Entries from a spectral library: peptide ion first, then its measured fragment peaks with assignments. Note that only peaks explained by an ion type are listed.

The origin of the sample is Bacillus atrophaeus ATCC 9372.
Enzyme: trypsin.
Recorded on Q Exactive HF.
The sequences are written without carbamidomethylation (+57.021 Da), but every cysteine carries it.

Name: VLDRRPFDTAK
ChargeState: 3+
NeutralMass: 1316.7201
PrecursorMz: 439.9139
peakList:
  129.102: 100  # y1-H2O
  130.086: 72  # y1-NH3
  147.112: 68  # y1
  185.164: 14  # a2
  201.122: 11  # y2-NH3
  213.159: 9  # b2
  218.150: 5  # y2
  310.174: 15  # b3-H2O
  319.196: 13  # y3
  320.698: 8  # b5^2+
  330.854: 10  # y8^3+
  408.722: 5  # y7-H2O^2+
  487.263: 8  # y8-NH3^2+
  495.773: 6  # y8^2+
  500.271: 78  # b8^2+
  541.789: 8  # b9-H2O^2+
  550.797: 43  # b9^2+
  586.312: 36  # b10^2+
  601.319: 6  # y10-NH3^2+
Probability: 99%